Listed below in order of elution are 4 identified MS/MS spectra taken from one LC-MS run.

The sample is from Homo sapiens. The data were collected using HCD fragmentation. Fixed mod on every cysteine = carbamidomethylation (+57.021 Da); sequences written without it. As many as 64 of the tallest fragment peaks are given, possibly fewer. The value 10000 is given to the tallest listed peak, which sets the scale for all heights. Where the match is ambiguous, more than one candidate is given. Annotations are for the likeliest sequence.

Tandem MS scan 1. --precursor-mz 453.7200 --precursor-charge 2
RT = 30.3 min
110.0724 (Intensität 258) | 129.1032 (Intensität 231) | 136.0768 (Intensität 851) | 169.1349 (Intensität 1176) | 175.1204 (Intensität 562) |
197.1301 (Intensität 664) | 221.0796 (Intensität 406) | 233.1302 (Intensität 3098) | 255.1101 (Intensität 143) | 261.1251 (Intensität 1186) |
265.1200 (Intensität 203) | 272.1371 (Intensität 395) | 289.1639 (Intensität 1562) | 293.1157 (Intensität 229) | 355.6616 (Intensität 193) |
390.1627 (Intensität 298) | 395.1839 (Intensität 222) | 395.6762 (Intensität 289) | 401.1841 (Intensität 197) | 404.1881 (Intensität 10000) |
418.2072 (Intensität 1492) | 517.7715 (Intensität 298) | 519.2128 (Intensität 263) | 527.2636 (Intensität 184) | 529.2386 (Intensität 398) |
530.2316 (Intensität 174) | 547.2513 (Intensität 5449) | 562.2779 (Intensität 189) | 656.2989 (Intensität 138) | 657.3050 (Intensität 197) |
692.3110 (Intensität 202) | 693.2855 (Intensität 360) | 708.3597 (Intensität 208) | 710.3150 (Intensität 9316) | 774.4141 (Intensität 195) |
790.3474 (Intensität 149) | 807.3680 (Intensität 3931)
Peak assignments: 175.1204 [y1]; 289.1639 [y2]; 418.2072 [y3]; 547.2513 [y4]; 710.3150 [y5]; 355.6616 [y5++]; 807.3680 [y6]; 404.1881 [y6++]; 197.1301 [b2]; 272.1371 [y2-NH3]; 401.1841 [y3-NH3]; 529.2386 [y4-H2O]; 692.3110 [y5-H2O]; 693.2855 [y5-NH3]; 790.3474 [y6-NH3]; 395.1839 [y6-H2O++]; 395.6762 [y6-NH3++]; 169.1349 [a2]; 233.1302 [internal-PY-CO]; 261.1251 [internal-PY]; 265.1200 [internal-YE-CO]; 293.1157 [internal-YE]; 519.2128 [internal-PYEE]; 136.0768 [immonium Y]
Matches:
1) VPYEENR [probable, 90%]
Theoretical neutral mass: 905.4243 Da | Backbone bonds with an ion: 6 of 6 | Protein's organism: Homo sapiens | Precursor neutral mass: 905.425 Da | Order not shown by the fragments: none

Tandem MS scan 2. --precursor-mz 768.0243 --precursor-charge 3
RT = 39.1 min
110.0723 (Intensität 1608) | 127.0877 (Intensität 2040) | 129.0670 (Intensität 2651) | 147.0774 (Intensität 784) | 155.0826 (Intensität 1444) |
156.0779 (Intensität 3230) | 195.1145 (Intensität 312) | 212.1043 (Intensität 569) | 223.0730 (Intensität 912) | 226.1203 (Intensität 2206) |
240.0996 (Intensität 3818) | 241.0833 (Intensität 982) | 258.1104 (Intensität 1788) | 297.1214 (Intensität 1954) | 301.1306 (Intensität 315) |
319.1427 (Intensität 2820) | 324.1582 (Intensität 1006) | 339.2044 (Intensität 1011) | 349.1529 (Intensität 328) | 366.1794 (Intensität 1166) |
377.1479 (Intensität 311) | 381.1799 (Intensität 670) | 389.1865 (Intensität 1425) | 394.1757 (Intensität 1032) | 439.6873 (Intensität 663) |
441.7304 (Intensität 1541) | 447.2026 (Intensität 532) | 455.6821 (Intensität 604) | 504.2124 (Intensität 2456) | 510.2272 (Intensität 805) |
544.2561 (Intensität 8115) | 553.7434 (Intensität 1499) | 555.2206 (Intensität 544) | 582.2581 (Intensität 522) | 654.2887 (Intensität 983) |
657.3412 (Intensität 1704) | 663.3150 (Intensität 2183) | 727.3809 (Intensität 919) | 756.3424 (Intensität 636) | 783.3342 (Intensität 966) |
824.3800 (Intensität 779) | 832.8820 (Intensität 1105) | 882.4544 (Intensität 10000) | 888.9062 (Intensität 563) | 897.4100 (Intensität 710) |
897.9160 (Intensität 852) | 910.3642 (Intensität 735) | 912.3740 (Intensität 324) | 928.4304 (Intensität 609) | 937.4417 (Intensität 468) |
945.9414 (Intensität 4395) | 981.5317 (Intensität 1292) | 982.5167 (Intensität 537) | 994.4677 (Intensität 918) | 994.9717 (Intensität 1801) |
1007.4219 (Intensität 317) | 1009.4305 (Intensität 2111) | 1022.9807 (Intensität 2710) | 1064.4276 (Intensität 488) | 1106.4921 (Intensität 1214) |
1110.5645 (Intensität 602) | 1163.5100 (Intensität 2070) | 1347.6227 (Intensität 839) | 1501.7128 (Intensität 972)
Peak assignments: 156.0779 [y1]; 319.1427 [y2]; 447.2026 [y3]; 544.2561 [y4]; 657.3412 [y5]; 882.4544 [y7]; 441.7304 [y7++]; 981.5317 [y8]; 1110.5645 [y9]; 897.4100 [y16++]; 945.9414 [y17++]; 994.4677 [y18++]; 663.3150 [y18+++]; 1022.9807 [y19++]; 258.1104 [b2]; 928.4304 [b18++]; 301.1306 [y2-H2O]; 824.3800 [y15-NH3++]; 888.9062 [y16-NH3++]; 240.0996 [b2-H2O]; 241.0833 [b2-NH3]; 297.1214 [b3-H2O]; 394.1757 [b4-H2O]; 127.0877 [internal-GP-CO]; 155.0826 [internal-GP]; 195.1145 [internal-PP]; 226.1203 [internal-PQ]; 324.1582 [internal-PPE]; 339.2044 [internal-PQL]; 366.1794 [internal-HEV]; 381.1799 [internal-GPPE]; 389.1865 [internal-PQY]; 510.2272 [internal-PPEEG]; 727.3809 [internal-PQLPQY]; 110.0723 [immonium H]; 897.9160 [y16++ iso1]; 994.9717 [y18++ iso1]
Matches:
1) EQGPPEEGSGSHEVPQLPQYH [secure, 99%]
Theoretical neutral mass: 2301.0298 Da | Backbone bonds with an ion: 12 of 20 | Protein's organism: Homo sapiens | Precursor neutral mass: 2301.051 Da | Order not shown by the fragments: E1-Q2, E6-H12, P15-Q16

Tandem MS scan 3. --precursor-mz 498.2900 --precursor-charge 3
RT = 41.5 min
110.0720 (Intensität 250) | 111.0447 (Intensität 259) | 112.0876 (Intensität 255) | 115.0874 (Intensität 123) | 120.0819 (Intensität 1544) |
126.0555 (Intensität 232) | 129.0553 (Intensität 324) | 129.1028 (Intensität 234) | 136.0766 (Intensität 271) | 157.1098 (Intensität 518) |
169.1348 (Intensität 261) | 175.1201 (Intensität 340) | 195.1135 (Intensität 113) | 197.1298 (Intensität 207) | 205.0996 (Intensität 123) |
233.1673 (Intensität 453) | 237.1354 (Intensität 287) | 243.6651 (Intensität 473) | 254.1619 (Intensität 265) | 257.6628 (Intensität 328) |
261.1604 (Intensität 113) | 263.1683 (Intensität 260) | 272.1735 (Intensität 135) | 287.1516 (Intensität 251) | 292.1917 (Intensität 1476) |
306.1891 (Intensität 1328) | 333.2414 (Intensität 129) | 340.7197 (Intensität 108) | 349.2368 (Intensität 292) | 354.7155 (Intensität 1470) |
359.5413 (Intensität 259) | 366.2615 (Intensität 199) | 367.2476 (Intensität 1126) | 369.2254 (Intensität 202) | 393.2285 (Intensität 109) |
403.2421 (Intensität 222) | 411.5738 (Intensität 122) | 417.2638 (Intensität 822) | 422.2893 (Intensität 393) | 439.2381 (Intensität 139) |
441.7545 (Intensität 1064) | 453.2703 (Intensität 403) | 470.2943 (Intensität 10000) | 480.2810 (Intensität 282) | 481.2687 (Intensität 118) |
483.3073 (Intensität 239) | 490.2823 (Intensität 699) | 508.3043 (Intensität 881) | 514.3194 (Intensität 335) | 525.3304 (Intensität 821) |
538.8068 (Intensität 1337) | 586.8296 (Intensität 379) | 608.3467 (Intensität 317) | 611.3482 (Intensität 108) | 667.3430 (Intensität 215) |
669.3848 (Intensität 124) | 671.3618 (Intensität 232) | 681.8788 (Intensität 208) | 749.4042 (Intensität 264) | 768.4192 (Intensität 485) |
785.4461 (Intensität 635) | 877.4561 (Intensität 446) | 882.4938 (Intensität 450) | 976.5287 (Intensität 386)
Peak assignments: 175.1201 [y1]; 272.1735 [y2]; 525.3304 [y4]; 263.1683 [y4++]; 785.4461 [y6]; 393.2285 [y6++]; 882.4938 [y7]; 441.7545 [y7++]; 490.2823 [y8++]; 538.8068 [y9++]; 359.5413 [y9+++]; 411.5738 [y10+++]; 261.1604 [b2]; 417.2638 [b3]; 514.3194 [b4]; 257.6628 [b4++]; 306.1891 [b5++]; 354.7155 [b6++]; 403.2421 [b7++]; 611.3482 [b10++]; 157.1098 [y1-H2O]; 254.1619 [y2-H2O]; 508.3043 [y4-NH3]; 671.3618 [y5-NH3]; 768.4192 [y6-NH3]; 608.3467 [y10-NH3++]; 681.8788 [y11-NH3++]; 233.1673 [a2]; 195.1135 [internal-PP]; 112.0876 [immonium R-NH3]; 120.0819 [immonium F]; 136.0766 [immonium Y]
Matches:
1) LFRPPPPYPRPR [probable, 90%]
Theoretical neutral mass: 1491.8463 Da | Backbone bonds with an ion: 9 of 11 | Protein's organism: Homo sapiens | Precursor neutral mass: 1491.848 Da | Order not shown by the fragments: L1-F2, P9-R10

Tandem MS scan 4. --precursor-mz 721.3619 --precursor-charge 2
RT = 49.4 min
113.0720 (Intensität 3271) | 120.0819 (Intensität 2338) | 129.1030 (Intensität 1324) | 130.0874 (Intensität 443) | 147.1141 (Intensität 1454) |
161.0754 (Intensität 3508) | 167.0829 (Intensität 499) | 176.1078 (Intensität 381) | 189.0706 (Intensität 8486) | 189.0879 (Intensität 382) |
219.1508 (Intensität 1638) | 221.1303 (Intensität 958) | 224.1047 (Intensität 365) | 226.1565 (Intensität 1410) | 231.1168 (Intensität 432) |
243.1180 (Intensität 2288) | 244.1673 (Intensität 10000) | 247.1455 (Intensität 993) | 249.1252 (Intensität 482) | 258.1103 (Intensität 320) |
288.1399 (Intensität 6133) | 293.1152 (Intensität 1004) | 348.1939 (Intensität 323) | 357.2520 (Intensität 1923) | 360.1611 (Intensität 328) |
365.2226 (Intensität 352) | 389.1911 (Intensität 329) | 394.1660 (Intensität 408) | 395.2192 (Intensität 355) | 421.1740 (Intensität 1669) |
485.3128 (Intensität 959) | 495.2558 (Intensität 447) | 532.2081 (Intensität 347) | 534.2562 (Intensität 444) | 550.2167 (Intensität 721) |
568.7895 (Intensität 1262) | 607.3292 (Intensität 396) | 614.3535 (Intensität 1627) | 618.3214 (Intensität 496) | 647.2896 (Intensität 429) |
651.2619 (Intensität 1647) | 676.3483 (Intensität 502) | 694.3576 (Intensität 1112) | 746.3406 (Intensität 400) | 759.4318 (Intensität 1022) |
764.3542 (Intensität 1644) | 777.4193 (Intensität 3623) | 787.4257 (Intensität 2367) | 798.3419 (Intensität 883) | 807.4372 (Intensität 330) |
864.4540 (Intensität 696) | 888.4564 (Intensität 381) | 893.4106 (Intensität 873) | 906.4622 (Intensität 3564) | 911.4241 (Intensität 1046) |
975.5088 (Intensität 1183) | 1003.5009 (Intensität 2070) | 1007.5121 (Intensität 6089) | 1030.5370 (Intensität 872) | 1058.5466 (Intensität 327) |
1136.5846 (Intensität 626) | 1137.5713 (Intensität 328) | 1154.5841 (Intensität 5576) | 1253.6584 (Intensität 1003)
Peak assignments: 147.1141 [y1]; 244.1673 [y2]; 357.2520 [y3]; 485.3128 [y4]; 614.3535 [y5]; 777.4193 [y6]; 906.4622 [y7]; 1007.5121 [y8]; 1154.5841 [y9]; 1253.6584 [y10]; 189.0706 [b2]; 288.1399 [b3]; 129.1030 [y1-H2O]; 130.0874 [y1-NH3]; 226.1565 [y2-H2O]; 888.4564 [y7-H2O]; 495.2558 [y8-H2O++]; 568.7895 [y9-H2O++]; 618.3214 [y10-H2O++]; 647.2896 [b6-H2O]; 161.0754 [a2]; 219.1508 [internal-VF-CO]; 221.1303 [internal-FT-CO]; 231.1168 [internal-MV]; 247.1455 [internal-VF]; 249.1252 [internal-FT]; 258.1103 [internal-EQ]; 293.1152 [internal-EY]; 348.1939 [internal-VFT]; 394.1660 [internal-TEY]; 421.1740 [internal-YEQ]; 534.2562 [internal-YEQI]; 550.2167 [internal-EYEQ]; 120.0819 [immonium F]
Matches:
1) GMVFTEYEQIPK [secure, 99%]
Theoretical neutral mass: 1440.6959 Da | Backbone bonds with an ion: 10 of 11 | Protein's organism: Homo sapiens | Precursor neutral mass: 1440.709 Da | Order not shown by the fragments: G1-M2